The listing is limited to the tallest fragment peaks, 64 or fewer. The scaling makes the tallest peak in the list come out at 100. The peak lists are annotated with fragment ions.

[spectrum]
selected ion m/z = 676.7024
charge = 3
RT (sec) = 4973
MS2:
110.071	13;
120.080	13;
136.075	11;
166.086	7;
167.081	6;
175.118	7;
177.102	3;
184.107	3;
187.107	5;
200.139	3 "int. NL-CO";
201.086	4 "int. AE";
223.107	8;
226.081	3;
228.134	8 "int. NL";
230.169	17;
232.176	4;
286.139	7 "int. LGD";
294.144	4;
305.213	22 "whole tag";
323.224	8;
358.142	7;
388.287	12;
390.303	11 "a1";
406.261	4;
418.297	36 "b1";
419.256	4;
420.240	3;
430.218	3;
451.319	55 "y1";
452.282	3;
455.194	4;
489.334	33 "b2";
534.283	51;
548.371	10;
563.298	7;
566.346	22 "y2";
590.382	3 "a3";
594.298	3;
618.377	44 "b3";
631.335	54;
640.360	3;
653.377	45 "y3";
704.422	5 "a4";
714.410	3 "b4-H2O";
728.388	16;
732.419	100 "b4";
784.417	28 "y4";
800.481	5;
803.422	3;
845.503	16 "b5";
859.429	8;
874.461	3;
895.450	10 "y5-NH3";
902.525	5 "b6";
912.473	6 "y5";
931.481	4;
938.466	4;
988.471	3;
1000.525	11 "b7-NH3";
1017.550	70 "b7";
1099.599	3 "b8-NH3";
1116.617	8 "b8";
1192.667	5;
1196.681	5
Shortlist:
1. (+304.21)-IAENLGDVQMSDK(+304.21) [near certain, 99%]
Elemental formula: C74[13C]14H148N18[15N]4O29S
Calculated monoisotopic mass: 2027.0854 Da
Error: -0.0 ppm
Intensity explained: 63%
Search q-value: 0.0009
Taxon: Mus musculus
Neutral mass: 2027.085 Da
Probable second peptide in the scan: (+304.21)-TFSYAGFEM(+15.99)QPK(+304.21) (3+, m/z 677.36): y2 = 548.371; b3 = 640.360; b4 = 803.422; b5 = 874.461; b6 = 931.481

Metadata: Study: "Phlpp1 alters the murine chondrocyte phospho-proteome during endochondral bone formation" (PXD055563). In terms of species, the sample is from Mus musculus. Digestion of the proteins employed trypsin. The data come from Orbitrap Fusion Lumos.